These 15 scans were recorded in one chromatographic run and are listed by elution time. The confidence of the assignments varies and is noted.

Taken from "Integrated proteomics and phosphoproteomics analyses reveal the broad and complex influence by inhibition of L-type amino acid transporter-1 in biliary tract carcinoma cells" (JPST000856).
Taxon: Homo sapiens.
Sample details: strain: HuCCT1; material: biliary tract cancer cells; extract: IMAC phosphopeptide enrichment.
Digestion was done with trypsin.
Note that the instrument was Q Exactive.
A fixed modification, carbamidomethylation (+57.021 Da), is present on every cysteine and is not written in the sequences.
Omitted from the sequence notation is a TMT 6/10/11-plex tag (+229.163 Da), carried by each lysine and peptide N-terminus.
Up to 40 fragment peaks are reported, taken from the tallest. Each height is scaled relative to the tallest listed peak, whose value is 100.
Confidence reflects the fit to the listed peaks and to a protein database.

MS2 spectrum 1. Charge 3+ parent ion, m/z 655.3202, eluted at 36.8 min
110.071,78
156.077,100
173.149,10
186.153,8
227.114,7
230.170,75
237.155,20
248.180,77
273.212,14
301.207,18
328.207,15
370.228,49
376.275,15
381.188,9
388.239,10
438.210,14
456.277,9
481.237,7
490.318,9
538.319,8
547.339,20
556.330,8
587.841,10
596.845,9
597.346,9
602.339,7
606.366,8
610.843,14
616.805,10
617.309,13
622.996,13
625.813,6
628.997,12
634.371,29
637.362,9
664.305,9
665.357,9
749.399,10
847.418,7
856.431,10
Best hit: SRLS[+79.9663]SSSSNDSGNK
Chance of being right: 0.85
Next best: none
Ions assigned: 230.170 (cleaved tag) | 237.155 (b2++) | 328.207 (b4-H3PO4++) | 376.275 (y1) | 456.277 (b2-NH3) | 490.318 (y2) | 547.339 (y3) | 616.805 (b10-H3PO4++) | 617.309 (b10-H3PO4++ isotope) | 634.371 (y4) | 749.399 (y5)

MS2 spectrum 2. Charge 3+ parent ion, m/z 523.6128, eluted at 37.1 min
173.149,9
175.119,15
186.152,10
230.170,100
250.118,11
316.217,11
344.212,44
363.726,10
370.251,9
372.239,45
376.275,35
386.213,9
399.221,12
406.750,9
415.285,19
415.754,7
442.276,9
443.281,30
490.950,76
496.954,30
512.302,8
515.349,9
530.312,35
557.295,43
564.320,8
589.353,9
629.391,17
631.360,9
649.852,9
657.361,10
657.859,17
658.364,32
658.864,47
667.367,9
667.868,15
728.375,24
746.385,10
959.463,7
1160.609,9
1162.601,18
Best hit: NVSES[+79.9663]PNRK
Chance of being right: 0.98
Next best: none
Ions assigned: 230.170 (cleaved tag) | 316.217 (a1) | 344.212 (b1) | 363.726 (y4-NH3++) | 372.239 (y4++) | 376.275 (y1) | 406.750 (y5-H3PO4++) | 415.285 (a2) | 443.281 (b2) | 490.950 (prec-H3PO4+++) | 512.302 (b3-H2O) | 515.349 (y2-NH3) | 530.312 (b3) | 564.320 (y8-H3PO4++) | 629.391 (y3-NH3) | 728.375 (b5-H3PO4)

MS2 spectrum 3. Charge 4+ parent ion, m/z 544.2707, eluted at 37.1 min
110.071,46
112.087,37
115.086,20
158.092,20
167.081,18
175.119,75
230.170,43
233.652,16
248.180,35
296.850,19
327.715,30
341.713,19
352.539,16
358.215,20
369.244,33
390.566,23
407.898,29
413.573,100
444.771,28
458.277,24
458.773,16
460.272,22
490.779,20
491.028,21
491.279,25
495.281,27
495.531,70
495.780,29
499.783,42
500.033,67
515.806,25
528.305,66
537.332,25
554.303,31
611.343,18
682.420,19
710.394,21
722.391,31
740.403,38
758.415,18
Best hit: RPAQPHRPS[+79.9663]PASS[+79.9663]LQR
Chance of being right: 0.45
Next best: RPAQPHRPS[+79.9663]PAS[+79.9663]SLQR [0.40]
Positional isomers that this scan does not fully resolve.
Ions assigned for the leading candidate: 110.071 (immonium H) | 112.087 (immonium R-NH3) | 158.092 (y1-NH3) | 175.119 (y1) | 230.170 (cleaved tag) | 233.652 (b2-NH3++) | 341.713 (b4++) | 358.215 (b7+++) | 390.566 (b8+++) | 458.773 (b6++) | 528.305 (b7-NH3++) | 537.332 (b3-NH3) | 682.420 (b4) | 740.403 (y7-H3PO4)

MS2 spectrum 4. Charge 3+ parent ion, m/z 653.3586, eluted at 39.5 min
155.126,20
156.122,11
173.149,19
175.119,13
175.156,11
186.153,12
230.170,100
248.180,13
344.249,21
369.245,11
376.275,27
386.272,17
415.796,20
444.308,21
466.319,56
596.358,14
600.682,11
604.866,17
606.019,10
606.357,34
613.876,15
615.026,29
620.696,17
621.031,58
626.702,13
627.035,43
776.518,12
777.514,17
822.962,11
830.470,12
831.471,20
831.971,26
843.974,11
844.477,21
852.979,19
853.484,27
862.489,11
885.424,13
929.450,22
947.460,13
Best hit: RTS[+79.9663]EEDTPKK
Chance of being right: 0.40
Next best: RT[+79.9663]SEEDTPKK [0.30]; RTSEEDT[+79.9663]PKK [0.20]
Positional isomers that this scan does not fully resolve.
Ions assigned for the leading candidate: 230.170 (cleaved tag) | 376.275 (y1) | 386.272 (b1) | 415.796 (y3++) | 466.319 (y4++) | 620.696 (prec-H3PO4+++) | 929.450 (b6-H3PO4)

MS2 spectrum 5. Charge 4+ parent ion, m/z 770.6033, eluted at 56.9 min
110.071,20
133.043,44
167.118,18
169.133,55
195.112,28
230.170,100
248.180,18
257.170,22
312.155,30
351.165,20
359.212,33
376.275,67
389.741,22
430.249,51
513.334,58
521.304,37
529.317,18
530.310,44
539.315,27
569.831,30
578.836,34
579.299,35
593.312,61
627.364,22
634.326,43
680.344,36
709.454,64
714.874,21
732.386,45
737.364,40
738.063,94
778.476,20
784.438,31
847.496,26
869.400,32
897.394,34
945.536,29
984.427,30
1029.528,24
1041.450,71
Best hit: EAYSGCSGPVDSECPPPPSS[+79.9663]PVHK
Chance of being right: 0.99
Next best: none
Ions assigned: 110.071 (immonium H) | 133.043 (immonium C(cam)) | 167.118 (internal PP-CO) | 195.112 (internal PP) | 230.170 (cleaved tag) | 257.170 (y2++) | 312.155 (internal PVD) | 359.212 (b1) | 376.275 (y1) | 389.741 (y5-H3PO4++) | 430.249 (b2) | 513.334 (y2) | 530.310 (y8-H3PO4++) | 578.836 (y9-H3PO4++) | 579.299 (y8++) | 593.312 (b3) | 627.364 (y10-H3PO4++) | 680.344 (b4) | 709.454 (y4) | 737.364 (b5) | 778.476 (y5-H3PO4) | 869.400 (a6) | 897.394 (b6) | 984.427 (b7) | 1041.450 (b8)

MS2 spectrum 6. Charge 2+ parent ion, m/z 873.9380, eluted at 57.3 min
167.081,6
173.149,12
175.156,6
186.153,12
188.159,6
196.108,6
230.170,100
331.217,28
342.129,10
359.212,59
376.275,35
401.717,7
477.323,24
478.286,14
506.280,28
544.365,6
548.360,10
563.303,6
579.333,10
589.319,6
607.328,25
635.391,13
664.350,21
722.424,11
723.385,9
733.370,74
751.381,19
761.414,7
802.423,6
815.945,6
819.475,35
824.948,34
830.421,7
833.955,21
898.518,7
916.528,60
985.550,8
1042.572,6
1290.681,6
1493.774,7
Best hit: EFTGS[+79.9663]PPSSATK
Chance of being right: 0.99
Next best: none
Ions assigned: 230.170 (cleaved tag) | 331.217 (a1) | 359.212 (b1) | 376.275 (y1) | 477.323 (y2) | 478.286 (a2) | 506.280 (b2) | 548.360 (y3) | 579.333 (a3) | 589.319 (b3-H2O) | 607.328 (b3) | 635.391 (y4) | 664.350 (b4) | 722.424 (y5) | 733.370 (b5-H3PO4) | 819.475 (y6) | 824.948 (prec-H3PO4++) | 830.421 (b6-H3PO4) | 898.518 (y7-H2O) | 916.528 (y7) | 985.550 (y8-H3PO4) | 1042.572 (y9-H3PO4) | 1290.681 (y11-H3PO4)

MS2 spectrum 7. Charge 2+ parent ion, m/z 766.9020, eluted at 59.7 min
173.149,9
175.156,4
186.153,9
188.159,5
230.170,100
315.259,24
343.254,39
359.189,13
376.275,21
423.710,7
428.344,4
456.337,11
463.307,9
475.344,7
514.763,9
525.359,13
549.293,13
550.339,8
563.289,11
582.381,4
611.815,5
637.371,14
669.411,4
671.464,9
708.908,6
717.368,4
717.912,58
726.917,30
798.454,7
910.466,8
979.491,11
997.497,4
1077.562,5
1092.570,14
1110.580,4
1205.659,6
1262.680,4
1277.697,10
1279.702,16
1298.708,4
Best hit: LLS[+79.9663]GSESSSK
Chance of being right: 0.98
Next best: none
Ions assigned: 230.170 (cleaved tag) | 315.259 (a1) | 343.254 (b1) | 376.275 (y1) | 428.344 (a2) | 456.337 (b2) | 463.307 (y2) | 525.359 (b3-H3PO4) | 550.339 (y3) | 582.381 (b4-H3PO4) | 637.371 (y4) | 669.411 (b5-H3PO4) | 717.912 (prec-H3PO4++) | 798.454 (b6-H3PO4) | 910.466 (y7) | 979.491 (y8-H3PO4) | 1092.570 (y9-H3PO4)

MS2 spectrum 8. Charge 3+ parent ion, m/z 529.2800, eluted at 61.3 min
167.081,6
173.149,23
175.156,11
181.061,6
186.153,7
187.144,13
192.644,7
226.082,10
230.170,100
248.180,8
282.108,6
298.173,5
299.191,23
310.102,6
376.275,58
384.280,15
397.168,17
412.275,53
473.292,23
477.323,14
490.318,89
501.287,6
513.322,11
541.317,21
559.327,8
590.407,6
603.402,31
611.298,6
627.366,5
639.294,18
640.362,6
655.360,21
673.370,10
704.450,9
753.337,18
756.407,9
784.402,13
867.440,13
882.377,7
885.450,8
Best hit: S[+79.9663]LENETLNK
Chance of being right: 0.99
Next best: none
Ions assigned: 230.170 (cleaved tag) | 376.275 (y1) | 397.168 (b1) | 412.275 (b2-H3PO4) | 473.292 (y2-NH3) | 490.318 (y2) | 541.317 (b3-H3PO4) | 603.402 (y3) | 611.298 (a3) | 639.294 (b3) | 655.360 (b4-H3PO4) | 704.450 (y4) | 753.337 (b4) | 784.402 (b5-H3PO4) | 882.377 (b5) | 885.450 (b6-H3PO4)

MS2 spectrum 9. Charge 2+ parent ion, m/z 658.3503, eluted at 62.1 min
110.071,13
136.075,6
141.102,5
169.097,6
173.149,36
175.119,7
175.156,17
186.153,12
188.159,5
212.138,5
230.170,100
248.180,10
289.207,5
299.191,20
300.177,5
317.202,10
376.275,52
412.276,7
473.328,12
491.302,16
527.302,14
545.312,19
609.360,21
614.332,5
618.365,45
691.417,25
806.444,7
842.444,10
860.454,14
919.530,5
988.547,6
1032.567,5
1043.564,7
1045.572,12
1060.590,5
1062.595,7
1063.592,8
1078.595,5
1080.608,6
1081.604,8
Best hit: S[+79.9663]LDSIDK
Chance of being right: 0.75
Next best: S[+79.9663]LDSLDK [0.25]
The I/L forms fit the peaks equally well.
Ions assigned for the leading candidate: 230.170 (cleaved tag) | 376.275 (y1) | 412.276 (b2-H3PO4) | 491.302 (y2) | 527.302 (b3-H3PO4) | 609.360 (prec-H3PO4++) | 614.332 (b4-H3PO4) | 691.417 (y4) | 806.444 (y5) | 842.444 (b6-H3PO4) | 919.530 (y6)

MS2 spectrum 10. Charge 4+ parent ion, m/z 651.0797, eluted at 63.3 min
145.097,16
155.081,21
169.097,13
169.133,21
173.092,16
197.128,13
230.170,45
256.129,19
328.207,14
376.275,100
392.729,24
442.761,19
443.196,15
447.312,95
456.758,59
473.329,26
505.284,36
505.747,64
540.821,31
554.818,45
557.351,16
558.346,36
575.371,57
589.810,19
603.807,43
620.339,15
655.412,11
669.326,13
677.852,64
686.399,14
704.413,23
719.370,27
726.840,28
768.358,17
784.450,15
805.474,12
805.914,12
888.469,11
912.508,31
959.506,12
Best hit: RSLS[+79.9663]EQPVMDTATATEQAK
Chance of being right: 0.75
Next best: RS[+79.9663]LSEQPVMDTATATEQAK [0.25]
Positional isomers that this scan does not fully resolve.
Ions assigned for the leading candidate: 145.097 (internal TA-CO) | 155.081 (internal TA-H2O) | 169.133 (internal PV-CO) | 173.092 (internal TA) | 197.128 (internal PV) | 230.170 (cleaved tag) | 328.207 (b4-H3PO4++) | 376.275 (y1) | 392.729 (b5-H3PO4++) | 443.196 (internal PVMD) | 447.312 (y2) | 456.758 (b6-H3PO4++) | 505.284 (b7-H3PO4++) | 505.747 (b6++) | 554.818 (b8-H3PO4++) | 558.346 (y3-NH3) | 575.371 (y3) | 603.807 (b8++) | 620.339 (b9-H3PO4++) | 655.412 (b4-H3PO4) | 669.326 (b9++) | 677.852 (b10-H3PO4++) | 686.399 (y4-H2O) | 704.413 (y4) | 726.840 (b10++) | 768.358 (b11-H2O++) | 784.450 (b5-H3PO4) | 912.508 (b6-H3PO4)

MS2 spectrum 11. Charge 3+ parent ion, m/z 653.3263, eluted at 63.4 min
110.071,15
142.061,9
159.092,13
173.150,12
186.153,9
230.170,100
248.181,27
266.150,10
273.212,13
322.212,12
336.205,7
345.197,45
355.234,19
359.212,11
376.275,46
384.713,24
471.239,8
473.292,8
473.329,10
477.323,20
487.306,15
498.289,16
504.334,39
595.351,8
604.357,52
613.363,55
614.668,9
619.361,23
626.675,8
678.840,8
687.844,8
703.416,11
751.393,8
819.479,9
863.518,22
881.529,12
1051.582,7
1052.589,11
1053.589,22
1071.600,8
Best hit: ERPSS[+79.9663]WSSLDQK
Chance of being right: 0.50
Next best: ERPS[+79.9663]SWSSLDQK [0.35]
Positional isomers that this scan does not fully resolve.
Ions assigned for the leading candidate: 159.092 (immonium W) | 230.170 (cleaved tag) | 359.212 (b1) | 376.275 (y1) | 384.713 (b5-H3PO4++) | 487.306 (y2-NH3) | 498.289 (b2-NH3) | 504.334 (y2) | 619.361 (y3) | 678.840 (b10-H3PO4++) | 819.479 (y5)

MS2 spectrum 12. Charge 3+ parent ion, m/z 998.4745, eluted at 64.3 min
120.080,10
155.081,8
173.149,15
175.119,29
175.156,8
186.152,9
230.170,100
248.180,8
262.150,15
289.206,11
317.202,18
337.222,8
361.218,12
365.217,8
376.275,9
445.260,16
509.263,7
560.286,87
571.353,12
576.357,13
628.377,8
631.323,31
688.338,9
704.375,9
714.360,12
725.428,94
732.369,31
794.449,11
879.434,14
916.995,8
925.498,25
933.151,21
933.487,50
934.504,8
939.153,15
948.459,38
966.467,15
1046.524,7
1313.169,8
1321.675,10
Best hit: SQDATFS[+79.9663]PGSEQAEKS[+79.9663]PGPIVSR
Chance of being right: 0.80
Next best: SQDATFSPGS[+79.9663]EQAEKS[+79.9663]PGPIVSR [0.15]
Positional isomers that this scan does not fully resolve.
Ions assigned for the leading candidate: 120.080 (immonium F) | 155.081 (internal PG) | 175.119 (y1) | 230.170 (cleaved tag) | 262.150 (y2) | 289.206 (a1) | 317.202 (b1) | 361.218 (y3) | 365.217 (internal PGPI) | 445.260 (b2) | 560.286 (b3) | 571.353 (y5) | 576.357 (y9-H3PO4++) | 628.377 (y6) | 631.323 (b4) | 704.375 (a5) | 714.360 (b5-H2O) | 725.428 (y7) | 732.369 (b5) | 794.449 (y8-H3PO4) | 879.434 (b6) | 925.498 (y16-H3PO4++) | 948.459 (b7-H3PO4)

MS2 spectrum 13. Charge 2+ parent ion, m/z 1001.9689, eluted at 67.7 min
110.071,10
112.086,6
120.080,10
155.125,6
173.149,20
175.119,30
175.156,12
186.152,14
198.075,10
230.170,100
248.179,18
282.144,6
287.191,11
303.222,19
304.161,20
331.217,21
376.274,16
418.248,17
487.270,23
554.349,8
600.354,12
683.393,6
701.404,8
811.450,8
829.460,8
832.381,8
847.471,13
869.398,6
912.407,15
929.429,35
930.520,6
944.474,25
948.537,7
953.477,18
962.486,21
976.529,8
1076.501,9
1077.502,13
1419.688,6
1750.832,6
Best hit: TSS[+79.9663]LTQFPPSQSEER
Chance of being right: 0.80
Next best: TSSLT[+79.9663]QFPPSQSEER [0.20]
Positional isomers that this scan does not fully resolve.
Ions assigned for the leading candidate: 112.086 (immonium R-NH3) | 120.080 (immonium F) | 175.119 (y1) | 230.170 (cleaved tag) | 282.144 (internal PPS) | 303.222 (a1) | 304.161 (y2) | 331.217 (b1) | 418.248 (b2) | 487.270 (b3-H3PO4) | 600.354 (b4-H3PO4) | 701.404 (b5-H3PO4) | 829.460 (b6-H3PO4) | 832.381 (y7) | 912.407 (y8-NH3) | 929.429 (y8) | 976.529 (b7-H3PO4) | 1076.501 (y9)

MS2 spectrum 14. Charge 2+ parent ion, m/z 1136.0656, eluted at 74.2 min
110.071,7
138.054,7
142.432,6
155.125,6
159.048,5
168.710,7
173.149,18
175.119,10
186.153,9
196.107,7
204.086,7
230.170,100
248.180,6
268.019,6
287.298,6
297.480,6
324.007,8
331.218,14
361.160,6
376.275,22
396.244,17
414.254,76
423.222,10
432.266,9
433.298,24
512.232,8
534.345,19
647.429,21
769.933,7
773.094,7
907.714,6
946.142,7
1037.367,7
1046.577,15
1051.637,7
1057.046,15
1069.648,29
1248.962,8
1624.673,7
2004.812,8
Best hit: TT[+79.9663]PTM[+15.9949]SEEPPLDLTGK
Chance of being right: 0.55
Next best: TTPT[+79.9663]M[+15.9949]SEEPPLDLTGK [0.15]; TTPTM[+15.9949]S[+79.9663]EEPPLDLTGK [0.15]
Positional isomers that this scan does not fully resolve.
Ions assigned for the leading candidate: 230.170 (cleaved tag) | 331.218 (b1) | 376.275 (y1) | 414.254 (b2-H3PO4) | 423.222 (internal PPLD) | 433.298 (y2) | 512.232 (b2) | 534.345 (y3) | 647.429 (y4) | 1051.637 (y8-H2O) | 1069.648 (y8)

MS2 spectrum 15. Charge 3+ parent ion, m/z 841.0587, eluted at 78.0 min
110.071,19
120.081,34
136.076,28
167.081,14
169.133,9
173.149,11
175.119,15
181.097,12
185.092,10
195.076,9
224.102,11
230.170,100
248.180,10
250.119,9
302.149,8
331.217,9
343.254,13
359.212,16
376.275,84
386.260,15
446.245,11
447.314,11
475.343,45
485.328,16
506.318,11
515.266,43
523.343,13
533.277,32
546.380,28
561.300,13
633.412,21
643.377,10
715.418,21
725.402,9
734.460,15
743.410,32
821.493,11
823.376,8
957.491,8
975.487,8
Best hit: ESSPLYS[+79.9663]PTFS[+79.9663]DSTSAVK
Chance of being right: 0.50
Next best: ESSPLYS[+79.9663]PT[+79.9663]FSDSTSAVK [0.30]; ESSPLY[+79.9663]S[+79.9663]PTFSDSTSAVK [0.05]
Positional isomers that this scan does not fully resolve.
Ions assigned for the leading candidate: 120.081 (immonium F) | 136.076 (immonium Y) | 167.081 (internal SP-H2O) | 185.092 (internal SP) | 230.170 (cleaved tag) | 331.217 (a1) | 359.212 (b1) | 376.275 (y1) | 446.245 (b2) | 475.343 (y2) | 515.266 (b3-H2O) | 533.277 (b3) | 546.380 (y3) | 633.412 (y4) | 715.418 (a5) | 725.402 (b5-H2O) | 734.460 (y5) | 743.410 (b5) | 821.493 (y6)